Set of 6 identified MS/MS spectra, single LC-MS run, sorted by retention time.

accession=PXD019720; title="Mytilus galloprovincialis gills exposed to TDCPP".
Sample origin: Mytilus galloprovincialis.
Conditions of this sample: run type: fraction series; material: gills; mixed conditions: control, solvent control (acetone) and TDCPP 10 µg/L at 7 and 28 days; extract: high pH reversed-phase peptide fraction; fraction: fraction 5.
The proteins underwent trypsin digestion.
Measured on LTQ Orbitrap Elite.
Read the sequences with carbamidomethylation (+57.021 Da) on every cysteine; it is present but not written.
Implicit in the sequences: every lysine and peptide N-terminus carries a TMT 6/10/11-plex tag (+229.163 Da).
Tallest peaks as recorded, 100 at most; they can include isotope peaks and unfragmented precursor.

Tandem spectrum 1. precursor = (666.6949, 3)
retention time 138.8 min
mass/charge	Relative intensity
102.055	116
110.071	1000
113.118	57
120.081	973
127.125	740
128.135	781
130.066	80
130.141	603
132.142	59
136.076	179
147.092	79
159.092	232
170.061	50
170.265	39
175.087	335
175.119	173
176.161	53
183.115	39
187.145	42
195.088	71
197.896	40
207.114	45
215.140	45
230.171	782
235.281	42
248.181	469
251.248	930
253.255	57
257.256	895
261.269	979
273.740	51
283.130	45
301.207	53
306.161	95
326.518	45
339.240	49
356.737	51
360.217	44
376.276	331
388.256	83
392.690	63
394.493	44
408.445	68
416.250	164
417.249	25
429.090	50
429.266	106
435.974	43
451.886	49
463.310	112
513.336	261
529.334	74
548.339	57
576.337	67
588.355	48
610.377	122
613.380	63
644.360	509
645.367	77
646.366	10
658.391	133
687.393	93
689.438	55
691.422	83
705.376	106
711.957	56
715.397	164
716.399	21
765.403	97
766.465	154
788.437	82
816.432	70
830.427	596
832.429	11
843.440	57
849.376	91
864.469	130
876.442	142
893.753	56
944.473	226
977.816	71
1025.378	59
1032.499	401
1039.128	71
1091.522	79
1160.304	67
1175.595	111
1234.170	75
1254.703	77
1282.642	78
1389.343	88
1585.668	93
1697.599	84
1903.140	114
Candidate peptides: {"AQFEGNNEIGVFSK": "firm"}
Marked peaks: {"376.276": "y1 +K", "463.310": "y2 +S", "610.377": "y3 +F", "766.465": "y5 +GV", "301.207": "b1 +A", "429.266": "b2 +Q", "576.337": "b3 +F", "705.376": "b4 +E", "876.442": "b6 +GN", "548.339": "a3", "102.055": "imm. E", "120.081": "imm. F", "230.171": "cleaved tag", "127.125": "reporter ion", "128.135": "reporter ion", "130.141": "reporter ion"}

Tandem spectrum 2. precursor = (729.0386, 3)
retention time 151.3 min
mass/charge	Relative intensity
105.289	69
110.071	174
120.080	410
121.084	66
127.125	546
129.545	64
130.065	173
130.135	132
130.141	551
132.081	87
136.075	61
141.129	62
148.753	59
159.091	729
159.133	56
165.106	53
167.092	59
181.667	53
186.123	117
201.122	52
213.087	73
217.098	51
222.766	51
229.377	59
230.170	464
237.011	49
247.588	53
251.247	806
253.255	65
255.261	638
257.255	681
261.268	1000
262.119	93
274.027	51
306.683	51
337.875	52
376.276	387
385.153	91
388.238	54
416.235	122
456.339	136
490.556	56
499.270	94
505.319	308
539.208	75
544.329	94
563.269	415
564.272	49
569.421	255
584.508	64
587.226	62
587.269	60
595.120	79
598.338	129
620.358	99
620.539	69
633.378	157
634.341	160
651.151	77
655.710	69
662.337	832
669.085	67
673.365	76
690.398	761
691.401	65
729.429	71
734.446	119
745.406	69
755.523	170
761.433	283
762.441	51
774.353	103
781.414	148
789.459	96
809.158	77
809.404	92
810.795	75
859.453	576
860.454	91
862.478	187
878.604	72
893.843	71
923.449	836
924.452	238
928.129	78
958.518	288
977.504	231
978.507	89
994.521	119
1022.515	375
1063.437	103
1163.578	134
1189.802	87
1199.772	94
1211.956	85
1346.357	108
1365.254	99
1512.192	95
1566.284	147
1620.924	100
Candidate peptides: {"GEM[Oxidation]VFNVWDTAGQEK": "firm"}
Marked peaks: {"376.276": "y1 +K", "505.319": "y2 +E", "633.378": "y3 +Q", "690.398": "y4 +G", "761.433": "y5 +A", "862.478": "y6 +T", "977.504": "y7 +D", "1163.578": "y8 +W", "416.235": "b2 +GE", "563.269": "b3 +M[Oxidation]", "662.337": "b4 +V", "809.404": "b5 +F", "923.449": "b6 +N", "1022.515": "b7 +V", "673.365": "y4-17", "499.270": "b3-64", "598.338": "b4-64", "745.406": "b5-64", "859.453": "b6-64", "958.518": "b7-64", "388.238": "a2", "634.341": "a4", "781.414": "a5", "994.521": "a7", "120.080": "imm. F", "159.091": "imm. W", "230.170": "cleaved tag", "127.125": "reporter ion", "130.135": "reporter ion", "130.141": "reporter ion", "121.084": "imm. F isotope", "564.272": "b3 isotope", "691.401": "y4 isotope", "762.441": "y5 isotope", "860.454": "b6-64 isotope", "924.452": "b6 isotope", "978.507": "y7 isotope"}

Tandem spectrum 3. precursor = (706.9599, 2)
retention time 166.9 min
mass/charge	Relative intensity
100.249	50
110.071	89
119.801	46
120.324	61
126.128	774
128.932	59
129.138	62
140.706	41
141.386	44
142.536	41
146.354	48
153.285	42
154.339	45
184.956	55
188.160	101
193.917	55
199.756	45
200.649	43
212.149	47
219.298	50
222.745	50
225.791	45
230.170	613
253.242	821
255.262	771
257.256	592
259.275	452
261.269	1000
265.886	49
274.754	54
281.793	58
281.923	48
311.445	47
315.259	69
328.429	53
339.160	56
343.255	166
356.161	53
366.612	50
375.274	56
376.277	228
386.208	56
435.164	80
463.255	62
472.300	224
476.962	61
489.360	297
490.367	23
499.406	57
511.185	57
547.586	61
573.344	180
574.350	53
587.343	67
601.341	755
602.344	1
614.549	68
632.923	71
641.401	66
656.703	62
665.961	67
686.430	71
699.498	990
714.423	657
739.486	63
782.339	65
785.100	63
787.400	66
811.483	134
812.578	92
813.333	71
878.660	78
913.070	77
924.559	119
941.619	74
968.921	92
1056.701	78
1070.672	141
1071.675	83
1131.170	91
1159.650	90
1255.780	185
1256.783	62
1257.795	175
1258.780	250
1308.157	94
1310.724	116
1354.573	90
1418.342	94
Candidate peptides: {"LEELPLLK": "firm"}
Marked peaks: {"376.277": "y1 +K", "489.360": "y2 +L", "699.498": "y4 +PL", "812.578": "y5 +L", "941.619": "y6 +E", "1070.672": "y7 +E", "343.255": "b1 +L", "472.300": "b2 +E", "601.341": "b3 +E", "714.423": "b4 +L", "811.483": "b5 +P", "924.559": "b6 +L", "315.259": "a1", "573.344": "a3", "686.430": "a4", "230.170": "cleaved tag", "126.128": "reporter ion", "129.138": "reporter ion", "490.367": "y2 isotope", "574.350": "a3 isotope", "602.344": "b3 isotope", "1071.675": "y7 isotope"}

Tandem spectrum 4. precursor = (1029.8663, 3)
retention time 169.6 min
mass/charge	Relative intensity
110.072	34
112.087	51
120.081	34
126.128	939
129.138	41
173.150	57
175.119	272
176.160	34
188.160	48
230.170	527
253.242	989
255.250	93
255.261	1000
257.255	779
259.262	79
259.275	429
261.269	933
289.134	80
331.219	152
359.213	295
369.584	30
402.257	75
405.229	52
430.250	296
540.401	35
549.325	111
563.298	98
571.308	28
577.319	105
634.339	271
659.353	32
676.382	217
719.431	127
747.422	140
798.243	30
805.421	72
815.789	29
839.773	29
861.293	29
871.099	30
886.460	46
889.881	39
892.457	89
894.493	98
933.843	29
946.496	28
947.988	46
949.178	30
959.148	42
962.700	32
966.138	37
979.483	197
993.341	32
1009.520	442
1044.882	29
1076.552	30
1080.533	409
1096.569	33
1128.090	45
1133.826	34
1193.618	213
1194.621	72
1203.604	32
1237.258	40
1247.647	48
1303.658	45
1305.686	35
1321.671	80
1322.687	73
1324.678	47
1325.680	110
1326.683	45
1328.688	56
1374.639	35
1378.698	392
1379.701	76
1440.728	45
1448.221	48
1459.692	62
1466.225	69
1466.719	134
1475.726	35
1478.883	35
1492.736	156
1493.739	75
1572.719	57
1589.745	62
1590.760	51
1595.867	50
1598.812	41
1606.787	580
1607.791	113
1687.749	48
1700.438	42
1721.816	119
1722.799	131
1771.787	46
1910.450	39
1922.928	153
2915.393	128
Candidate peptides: {"EAFGLFDKDNNGQITSSELGTVMR": "firm"}
Marked peaks: {"175.119": "y1 +R", "405.229": "y3 +VM", "563.298": "y5 +GT", "676.382": "y6 +L", "805.421": "y7 +E", "892.457": "y8 +S", "979.483": "y9 +S", "1080.533": "y10 +T", "1193.618": "y11 +I", "1321.671": "y12 +Q", "1378.698": "y13 +G", "1492.736": "y14 +N", "1606.787": "y15 +N", "1721.816": "y16 +D", "359.213": "b1 +E", "430.250": "b2 +A", "577.319": "b3 +F", "634.339": "b4 +G", "747.422": "b5 +L", "894.493": "b6 +F", "1009.520": "b7 +D", "947.988": "b13^2", "289.134": "y2-17", "659.353": "y6-17", "1303.658": "y12-18", "1475.726": "y14-17", "1589.745": "y15-17", "1448.221": "b23-18^2", "331.219": "a1", "402.257": "a2", "549.325": "a3", "719.431": "a5", "112.087": "imm. R-17", "120.081": "imm. F", "230.170": "cleaved tag", "126.128": "reporter ion", "129.138": "reporter ion", "1194.621": "y11 isotope", "1379.701": "y13 isotope", "1493.739": "y14 isotope", "1590.760": "y15-17 isotope", "1607.791": "y15 isotope"}

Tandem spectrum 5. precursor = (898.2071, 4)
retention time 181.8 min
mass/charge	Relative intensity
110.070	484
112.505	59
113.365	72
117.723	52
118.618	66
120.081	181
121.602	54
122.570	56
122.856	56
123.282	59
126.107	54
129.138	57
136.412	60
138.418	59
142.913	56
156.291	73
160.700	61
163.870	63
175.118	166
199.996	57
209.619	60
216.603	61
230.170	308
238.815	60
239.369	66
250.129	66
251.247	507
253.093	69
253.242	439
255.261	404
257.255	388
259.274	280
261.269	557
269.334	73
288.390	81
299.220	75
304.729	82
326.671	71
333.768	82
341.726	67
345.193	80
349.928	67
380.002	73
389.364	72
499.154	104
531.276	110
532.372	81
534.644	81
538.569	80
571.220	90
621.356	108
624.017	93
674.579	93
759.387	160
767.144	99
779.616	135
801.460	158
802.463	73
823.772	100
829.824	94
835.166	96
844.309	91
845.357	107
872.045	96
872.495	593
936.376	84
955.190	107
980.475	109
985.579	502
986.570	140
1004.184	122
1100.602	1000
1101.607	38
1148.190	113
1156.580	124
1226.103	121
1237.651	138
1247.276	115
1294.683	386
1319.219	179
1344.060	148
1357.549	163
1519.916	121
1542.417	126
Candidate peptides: {"DWIDEKDFALNNDNFGHDLASVQALQR": "good"}
Marked peaks: {"175.118": "y1 +R", "801.460": "y7", "872.495": "y8 +A", "985.579": "y9 +L", "1100.602": "y10 +D", "1237.651": "y11 +H", "1294.683": "y12 +G", "345.193": "b1 +D", "531.276": "b2 +W", "759.387": "b4 +ID", "110.070": "imm. H", "120.081": "imm. F", "230.170": "cleaved tag", "129.138": "reporter ion", "802.463": "y7 isotope", "1101.607": "y10 isotope"}

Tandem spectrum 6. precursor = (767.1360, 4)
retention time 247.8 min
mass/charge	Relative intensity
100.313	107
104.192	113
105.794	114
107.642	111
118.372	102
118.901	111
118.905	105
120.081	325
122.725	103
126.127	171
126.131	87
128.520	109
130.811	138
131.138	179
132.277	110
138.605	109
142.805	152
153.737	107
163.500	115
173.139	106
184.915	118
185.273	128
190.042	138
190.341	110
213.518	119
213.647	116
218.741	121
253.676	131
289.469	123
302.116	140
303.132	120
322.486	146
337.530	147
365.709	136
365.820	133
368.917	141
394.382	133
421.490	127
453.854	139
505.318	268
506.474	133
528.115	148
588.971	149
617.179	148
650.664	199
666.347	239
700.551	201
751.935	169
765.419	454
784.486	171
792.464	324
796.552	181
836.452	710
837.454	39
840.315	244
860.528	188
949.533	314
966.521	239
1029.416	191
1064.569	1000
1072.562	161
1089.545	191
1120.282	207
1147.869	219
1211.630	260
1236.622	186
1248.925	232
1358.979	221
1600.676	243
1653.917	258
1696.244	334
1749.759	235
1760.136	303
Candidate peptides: {"LCYVALDFEQEMQTAASSSSLEK": "good"}
Marked peaks: {"505.318": "y2 +EK", "792.464": "y5 +SSL", "966.521": "y7 +SS", "666.347": "b3 +LCY", "765.419": "b4 +V", "836.452": "b5 +A", "949.533": "b6 +L", "1064.569": "b7 +D", "1211.630": "b8 +F", "120.081": "imm. F", "126.127": "reporter ion", "126.131": "reporter ion", "131.138": "reporter ion", "837.454": "b5 isotope"}